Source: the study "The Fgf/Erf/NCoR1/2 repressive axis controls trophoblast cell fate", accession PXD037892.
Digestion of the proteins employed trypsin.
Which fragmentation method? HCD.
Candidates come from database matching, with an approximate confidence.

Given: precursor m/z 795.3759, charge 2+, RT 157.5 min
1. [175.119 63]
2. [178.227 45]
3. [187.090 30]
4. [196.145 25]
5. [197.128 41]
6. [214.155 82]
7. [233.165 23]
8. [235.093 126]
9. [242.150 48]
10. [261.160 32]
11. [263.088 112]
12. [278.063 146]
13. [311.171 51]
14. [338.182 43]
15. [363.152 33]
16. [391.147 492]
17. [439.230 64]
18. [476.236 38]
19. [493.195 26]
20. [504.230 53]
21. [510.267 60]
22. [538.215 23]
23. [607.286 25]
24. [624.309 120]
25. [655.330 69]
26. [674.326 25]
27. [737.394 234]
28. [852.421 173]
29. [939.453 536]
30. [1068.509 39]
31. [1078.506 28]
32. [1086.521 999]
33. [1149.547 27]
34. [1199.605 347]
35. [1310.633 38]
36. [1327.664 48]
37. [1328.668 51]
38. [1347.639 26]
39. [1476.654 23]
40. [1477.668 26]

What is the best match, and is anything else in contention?
LC[Methylthio]QIFSDLNATYR 0.99

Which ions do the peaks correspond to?
mz,ion
175.119,y1
214.155,internal QI-CO
233.165,internal IF-CO
235.093,a2
242.150,internal QI
261.160,internal IF
263.088,b2
278.063,internal C[Methylthio]Q
338.182,y2
363.152,a3
391.147,b3
439.230,y3
476.236,a4
504.230,b4
510.267,y4
538.215,internal C[Methylthio]QIF
607.286,y5-NH3
624.309,y5
655.330,y11-H2O(2+)
737.394,y6
852.421,y7
939.453,y8
1068.509,y9-H2O
1086.521,y9
1199.605,y10
1310.633,y11-NH3
1327.664,y11
1328.668,y11 M+1
1476.654,y12
1477.668,y12 M+1